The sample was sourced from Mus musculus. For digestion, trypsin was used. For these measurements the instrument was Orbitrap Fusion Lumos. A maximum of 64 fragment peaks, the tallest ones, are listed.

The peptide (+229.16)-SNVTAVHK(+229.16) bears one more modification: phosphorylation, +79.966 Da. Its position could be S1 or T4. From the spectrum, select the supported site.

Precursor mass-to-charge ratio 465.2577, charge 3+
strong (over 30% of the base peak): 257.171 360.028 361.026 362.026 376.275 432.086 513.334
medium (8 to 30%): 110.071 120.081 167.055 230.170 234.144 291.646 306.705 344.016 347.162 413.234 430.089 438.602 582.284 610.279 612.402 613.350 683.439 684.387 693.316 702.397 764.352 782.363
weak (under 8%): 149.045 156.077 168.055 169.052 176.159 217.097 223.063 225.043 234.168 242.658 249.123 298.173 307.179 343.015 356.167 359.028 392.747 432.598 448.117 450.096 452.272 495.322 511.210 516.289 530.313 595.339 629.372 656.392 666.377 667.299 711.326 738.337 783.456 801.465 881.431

The modification is on S1: (+229.16)-S(+79.97)NVTAVHK(+229.16). The assignment to S1 agrees with y(5)(2+) at 392.747, b(2) at 511.210 and b(3) at 610.279, while the assignment to T4 does not.

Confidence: 0.99
Peaks accounted for: [(376.28, "y(1)"), (513.33, "y(2)"), (257.17, "y(2)(2+)"), (612.40, "y(3)"), (306.71, "y(3)(2+)"), (683.44, "y(4)"), (392.75, "y(5)(2+)"), (511.21, "b(2)"), (610.28, "b(3)"), (711.33, "b(4)"), (782.36, "b(5)"), (881.43, "b(6)"), (495.32, "y(2)-H2O"), (413.23, "b(2)-H3PO4"), (613.35, "b(4)-H3PO4"), (693.32, "b(4)-H2O"), (684.39, "b(5)-H3PO4"), (764.35, "b(5)-H2O"), (783.46, "b(6)-H3PO4"), (582.28, "a(3)"), (432.60, "p-H3PO4(3+)"), (110.07, "immonium H"), (230.17, "cleaved tag")]